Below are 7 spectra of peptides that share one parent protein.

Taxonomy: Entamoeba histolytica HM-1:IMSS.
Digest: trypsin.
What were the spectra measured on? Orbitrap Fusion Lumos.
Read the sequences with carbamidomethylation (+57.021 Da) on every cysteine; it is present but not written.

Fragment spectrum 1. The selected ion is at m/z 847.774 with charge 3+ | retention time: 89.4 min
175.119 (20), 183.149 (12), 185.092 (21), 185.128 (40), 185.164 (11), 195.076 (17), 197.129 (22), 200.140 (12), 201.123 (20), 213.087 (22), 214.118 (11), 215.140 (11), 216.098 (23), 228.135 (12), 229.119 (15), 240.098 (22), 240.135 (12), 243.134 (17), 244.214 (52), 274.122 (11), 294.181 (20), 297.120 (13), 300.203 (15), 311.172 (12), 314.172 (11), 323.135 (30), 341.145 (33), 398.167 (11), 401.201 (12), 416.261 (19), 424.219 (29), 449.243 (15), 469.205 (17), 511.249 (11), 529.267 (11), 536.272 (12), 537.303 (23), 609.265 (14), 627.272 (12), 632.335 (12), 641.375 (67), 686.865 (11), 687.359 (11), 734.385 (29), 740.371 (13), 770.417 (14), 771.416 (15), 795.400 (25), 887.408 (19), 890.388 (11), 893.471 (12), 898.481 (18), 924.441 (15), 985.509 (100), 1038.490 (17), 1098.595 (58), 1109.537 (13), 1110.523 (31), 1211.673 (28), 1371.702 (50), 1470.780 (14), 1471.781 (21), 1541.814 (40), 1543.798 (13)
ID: ETQQSALEIAVCLISQEPHLFK
Certainty: 0.99
Annotated peaks: 294.181 [y2] | 641.375 [y5] | 770.417 [y6] | 898.481 [y7] | 985.509 [y8] | 1098.595 [y9] | 1211.673 [y10] | 1371.702 [y11] | 1470.780 [y12] | 1541.814 [y13] | 771.416 [y13(2+)] | 887.408 [b8] | 213.087 [b2-18] | 341.145 [b3-18] | 469.205 [b4-18] | 627.272 [b6-18] | 314.172 [internal ALE] | 401.201 [internal SALE] | 1471.781 [y12 iso1]

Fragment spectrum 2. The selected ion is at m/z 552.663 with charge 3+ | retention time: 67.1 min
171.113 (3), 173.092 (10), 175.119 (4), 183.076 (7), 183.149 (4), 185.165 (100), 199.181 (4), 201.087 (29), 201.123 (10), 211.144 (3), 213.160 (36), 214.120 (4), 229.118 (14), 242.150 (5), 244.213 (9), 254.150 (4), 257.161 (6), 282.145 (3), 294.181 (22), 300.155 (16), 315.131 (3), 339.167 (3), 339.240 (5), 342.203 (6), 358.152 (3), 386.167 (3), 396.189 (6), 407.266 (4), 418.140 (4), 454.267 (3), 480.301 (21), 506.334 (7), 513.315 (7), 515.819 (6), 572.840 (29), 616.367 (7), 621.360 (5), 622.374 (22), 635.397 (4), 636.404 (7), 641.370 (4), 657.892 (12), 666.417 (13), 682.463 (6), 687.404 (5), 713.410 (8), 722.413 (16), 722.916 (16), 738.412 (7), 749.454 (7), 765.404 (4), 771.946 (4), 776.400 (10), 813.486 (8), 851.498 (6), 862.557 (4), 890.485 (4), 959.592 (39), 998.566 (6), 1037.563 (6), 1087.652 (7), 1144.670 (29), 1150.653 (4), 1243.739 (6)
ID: IVEAVGGAPIKDVLFK
Certainty: 0.99
Annotated peaks: 294.181 [y2] | 407.266 [y3] | 506.334 [y4] | 621.360 [y5] | 749.454 [y6] | 959.592 [y8] | 480.301 [y8(2+)] | 515.819 [y9(2+)] | 1087.652 [y10] | 1144.670 [y11] | 572.840 [y11(2+)] | 1243.739 [y12] | 622.374 [y12(2+)] | 657.892 [y13(2+)] | 722.413 [y14(2+)] | 771.946 [y15(2+)] | 213.160 [b2] | 342.203 [b3] | 1150.653 [b12] | 713.410 [y14-18(2+)] | 185.165 [a2] | 171.113 [internal AV] | 173.092 [internal EA-28] | 183.076 [internal EA-18] | 183.149 [internal PI-28] | 201.087 [internal EA] | 201.123 [internal VE-28] | 211.144 [internal PI] | 214.120 [internal VGG] | 229.118 [internal VE] | 282.145 [internal VEA-18] | 300.155 [internal VEA] | 339.240 [internal PIK] | 454.267 [internal PIKD] | 666.417 [internal PIKDVL] | 722.916 [y14(2+) iso1]

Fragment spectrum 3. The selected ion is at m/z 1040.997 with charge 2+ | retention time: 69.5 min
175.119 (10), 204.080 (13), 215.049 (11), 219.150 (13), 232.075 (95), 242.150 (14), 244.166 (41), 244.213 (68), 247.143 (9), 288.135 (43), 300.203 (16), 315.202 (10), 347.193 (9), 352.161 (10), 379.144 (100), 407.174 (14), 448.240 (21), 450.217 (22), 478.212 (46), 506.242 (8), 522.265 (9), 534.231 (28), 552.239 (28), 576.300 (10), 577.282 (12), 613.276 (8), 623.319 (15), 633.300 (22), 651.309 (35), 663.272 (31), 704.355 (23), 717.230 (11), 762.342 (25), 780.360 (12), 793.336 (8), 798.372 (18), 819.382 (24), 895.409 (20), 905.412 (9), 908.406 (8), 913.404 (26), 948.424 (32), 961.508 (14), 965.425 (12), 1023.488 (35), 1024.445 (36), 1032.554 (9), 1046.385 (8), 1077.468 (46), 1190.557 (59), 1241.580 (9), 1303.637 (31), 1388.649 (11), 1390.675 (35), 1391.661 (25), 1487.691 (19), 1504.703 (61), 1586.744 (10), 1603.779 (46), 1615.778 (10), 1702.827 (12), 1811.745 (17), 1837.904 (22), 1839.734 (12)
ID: ACFVVNSLLEEDQQTAEK
Certainty: 0.99
Annotated peaks: 347.193 [y3] | 448.240 [y4] | 576.300 [y5] | 704.355 [y6] | 819.382 [y7] | 948.424 [y8] | 1077.468 [y9] | 1190.557 [y10] | 1303.637 [y11] | 1390.675 [y12] | 1504.703 [y13] | 1603.779 [y14] | 232.075 [b2] | 379.144 [b3] | 478.212 [b4] | 577.282 [b5] | 1586.744 [y14-17] | 1487.691 [b13-18] | 204.080 [a2] | 450.217 [a4] | 219.150 [internal FV-28] | 247.143 [internal FV] | 407.174 [internal CFV] | 506.242 [internal CFVV]

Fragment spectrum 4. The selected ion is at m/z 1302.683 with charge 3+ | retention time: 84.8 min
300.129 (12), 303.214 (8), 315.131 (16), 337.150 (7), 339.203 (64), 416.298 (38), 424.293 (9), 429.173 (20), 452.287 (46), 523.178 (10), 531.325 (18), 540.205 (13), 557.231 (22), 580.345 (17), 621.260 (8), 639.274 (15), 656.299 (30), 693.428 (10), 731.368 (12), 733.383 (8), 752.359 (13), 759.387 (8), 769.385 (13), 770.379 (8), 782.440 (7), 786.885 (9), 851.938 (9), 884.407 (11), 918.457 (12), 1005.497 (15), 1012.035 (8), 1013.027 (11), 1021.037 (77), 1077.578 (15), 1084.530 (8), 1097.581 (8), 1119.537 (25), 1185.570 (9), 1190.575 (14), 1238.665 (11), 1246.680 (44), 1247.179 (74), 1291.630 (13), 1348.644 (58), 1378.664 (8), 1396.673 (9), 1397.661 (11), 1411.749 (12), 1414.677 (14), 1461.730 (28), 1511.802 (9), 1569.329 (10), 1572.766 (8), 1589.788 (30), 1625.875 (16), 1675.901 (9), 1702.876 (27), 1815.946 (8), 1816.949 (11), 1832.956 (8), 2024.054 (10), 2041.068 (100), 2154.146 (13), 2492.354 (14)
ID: NQGEQVLDSLTTQPQLLPQIIQLGTANSGQSDDIRK
Certainty: 0.99
Annotated peaks: 303.214 [y2] | 416.298 [y3] | 531.325 [y4] | 733.383 [y6] | 918.457 [y8] | 1005.497 [y9] | 1119.537 [y10] | 1190.575 [y11] | 1291.630 [y12] | 1348.644 [y13] | 1461.730 [y14] | 731.368 [y14(2+)] | 1589.788 [y15] | 1702.876 [y16] | 851.938 [y16(2+)] | 1815.946 [y17] | 2041.068 [y19] | 1021.037 [y19(2+)] | 2154.146 [y20] | 1077.578 [y20(2+)] | 2492.354 [y23] | 1246.680 [y23(2+)] | 1411.749 [y26(2+)] | 1511.802 [y28(2+)] | 1569.329 [y29(2+)] | 1625.875 [y30(2+)] | 300.129 [b3] | 429.173 [b4] | 557.231 [b5] | 656.299 [b6] | 769.385 [b7] | 884.407 [b8] | 1084.530 [b10] | 1185.570 [b11] | 1414.677 [b13] | 1572.766 [y15-17] | 786.885 [y15-17(2+)] | 2024.054 [y19-17] | 1012.035 [y19-18(2+)] | 540.205 [b5-17] | 639.274 [b6-17] | 752.359 [b7-17] | 1396.673 [b13-18] | 1397.661 [b13-17] | 315.131 [internal QGE] | 339.203 [internal PQL] | 452.287 [internal PQLL] | 580.345 [internal PQIIQ] | 693.428 [internal PQIIQL] | 1247.179 [y23(2+) iso1] | 1816.949 [y17 iso1]

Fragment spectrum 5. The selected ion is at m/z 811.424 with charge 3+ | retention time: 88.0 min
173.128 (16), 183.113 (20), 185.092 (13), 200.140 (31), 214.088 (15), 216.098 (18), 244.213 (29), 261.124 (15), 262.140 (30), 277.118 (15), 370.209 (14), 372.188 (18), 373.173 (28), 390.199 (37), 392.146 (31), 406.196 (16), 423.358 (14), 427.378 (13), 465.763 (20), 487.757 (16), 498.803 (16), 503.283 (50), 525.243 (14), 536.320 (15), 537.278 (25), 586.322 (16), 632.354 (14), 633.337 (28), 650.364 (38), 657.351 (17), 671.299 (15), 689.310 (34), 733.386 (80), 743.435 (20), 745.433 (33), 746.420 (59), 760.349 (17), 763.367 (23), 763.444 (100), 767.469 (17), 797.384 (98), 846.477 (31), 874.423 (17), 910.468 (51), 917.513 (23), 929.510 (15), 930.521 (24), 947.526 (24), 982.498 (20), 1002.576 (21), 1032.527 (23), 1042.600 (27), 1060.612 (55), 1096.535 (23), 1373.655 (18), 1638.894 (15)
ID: QVTAHLIPSIFEDAIFM[+15.9949]IQDK
Certainty: 0.99
Annotated peaks: 262.140 [y2] | 390.199 [y3] | 503.283 [y4] | 797.384 [y6] | 910.468 [y7] | 1096.535 [y9] | 537.278 [b5] | 650.364 [b6] | 763.444 [b7] | 947.526 [b9] | 1060.612 [b10] | 372.188 [y3-18] | 373.173 [y3-17] | 586.322 [y5-64] | 733.386 [y6-64] | 846.477 [y7-64] | 917.513 [y8-64] | 632.354 [b6-18] | 633.337 [b6-17] | 745.433 [b7-18] | 746.420 [b7-17] | 929.510 [b9-18] | 930.521 [b9-17] | 465.763 [b9-17(2+)] | 1042.600 [b10-18] | 200.140 [a2] | 185.092 [internal PS] | 277.118 [internal FE] | 392.146 [internal FED] | 689.310 [internal PSIFED]

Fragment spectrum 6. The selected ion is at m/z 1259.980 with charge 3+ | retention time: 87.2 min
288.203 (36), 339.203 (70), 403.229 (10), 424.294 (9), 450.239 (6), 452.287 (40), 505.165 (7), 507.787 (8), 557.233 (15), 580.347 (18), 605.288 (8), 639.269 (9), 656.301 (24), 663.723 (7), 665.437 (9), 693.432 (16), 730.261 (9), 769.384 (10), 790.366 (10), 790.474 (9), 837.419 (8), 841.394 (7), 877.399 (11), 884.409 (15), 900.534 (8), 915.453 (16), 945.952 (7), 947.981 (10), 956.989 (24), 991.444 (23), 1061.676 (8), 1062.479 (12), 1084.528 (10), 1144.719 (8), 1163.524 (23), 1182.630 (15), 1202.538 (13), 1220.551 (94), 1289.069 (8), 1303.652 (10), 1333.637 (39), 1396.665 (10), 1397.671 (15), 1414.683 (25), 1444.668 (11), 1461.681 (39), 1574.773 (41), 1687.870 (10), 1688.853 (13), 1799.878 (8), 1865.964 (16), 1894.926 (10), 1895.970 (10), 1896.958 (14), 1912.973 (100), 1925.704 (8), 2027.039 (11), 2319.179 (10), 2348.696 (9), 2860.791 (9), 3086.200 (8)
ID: NQGEQVLDSLTTQPQLLPQIIQLGTANSGQSDDIR
Certainty: 0.99
Annotated peaks: 288.203 [y2] | 403.229 [y3] | 605.288 [y5] | 790.366 [y7] | 877.399 [y8] | 991.444 [y9] | 1062.479 [y10] | 1163.524 [y11] | 1220.551 [y12] | 1333.637 [y13] | 1461.681 [y14] | 1574.773 [y15] | 1687.870 [y16] | 1912.973 [y18] | 956.989 [y18(2+)] | 1182.630 [y22(2+)] | 557.233 [b5] | 656.301 [b6] | 769.384 [b7] | 884.409 [b8] | 1084.528 [b10] | 1414.683 [b13] | 1865.964 [b17] | 1202.538 [y12-18] | 1444.668 [y14-17] | 947.981 [y18-18(2+)] | 639.269 [b6-17] | 1396.665 [b13-18] | 339.203 [internal PQL] | 452.287 [internal PQLL] | 580.347 [internal PQIIQ] | 693.432 [internal PQIIQL] | 1397.671 [b13-18 iso1]

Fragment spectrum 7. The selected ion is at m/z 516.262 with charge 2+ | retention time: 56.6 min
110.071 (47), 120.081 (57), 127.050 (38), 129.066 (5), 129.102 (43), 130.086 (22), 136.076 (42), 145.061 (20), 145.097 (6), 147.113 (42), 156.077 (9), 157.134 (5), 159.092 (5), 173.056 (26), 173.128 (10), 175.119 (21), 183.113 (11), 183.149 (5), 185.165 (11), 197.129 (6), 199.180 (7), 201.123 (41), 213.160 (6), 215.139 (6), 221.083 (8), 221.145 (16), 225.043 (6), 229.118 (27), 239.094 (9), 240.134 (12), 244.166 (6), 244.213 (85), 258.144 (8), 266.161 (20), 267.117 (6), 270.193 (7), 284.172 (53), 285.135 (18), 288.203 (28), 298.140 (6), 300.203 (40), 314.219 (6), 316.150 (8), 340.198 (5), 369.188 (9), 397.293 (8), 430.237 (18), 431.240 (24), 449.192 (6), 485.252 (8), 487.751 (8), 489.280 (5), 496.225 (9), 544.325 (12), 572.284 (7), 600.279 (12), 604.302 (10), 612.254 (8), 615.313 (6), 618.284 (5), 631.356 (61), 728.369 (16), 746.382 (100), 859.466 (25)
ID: GDLDSLFHK
Certainty: 0.99
Annotated peaks: 147.113 [y1] | 284.172 [y2] | 431.240 [y3] | 544.325 [y4] | 631.356 [y5] | 746.382 [y6] | 859.466 [y7] | 430.237 [y7(2+)] | 487.751 [y8(2+)] | 173.056 [b2] | 129.102 [y1-18] | 130.086 [y1-17] | 266.161 [y2-18] | 728.369 [y6-18] | 145.061 [a2] | 258.144 [a3] | 173.128 [internal SL-28] | 183.113 [internal SL-18] | 201.123 [internal SL] | 229.118 [internal DL] | 285.135 [internal FH] | 298.140 [internal LDS-18] | 316.150 [internal LDS] | 485.252 [internal SLFH] | 110.071 [imm(H)] | 120.081 [imm(F)]

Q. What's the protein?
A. HEAT repeat domain containing protein (EHI_151640, C4LSK5).

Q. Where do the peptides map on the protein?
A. NQGEQVLDSLTTQPQLLPQIIQLGTANSGQSDDIR (21-55), NQGEQVLDSLTTQPQLLPQIIQLGTANSGQSDDIRK (21-56), ETQQSALEIAVCLISQEPHLFK (269-290), IVEAVGGAPIKDVLFK (339-354), ACFVVNSLLEEDQQTAEK (454-471), QVTAHLIPSIFEDAIFMIQDK (683-703), GDLDSLFHK (1066-1074).

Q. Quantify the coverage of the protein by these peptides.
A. A total of 122 of 1074 residues (11%).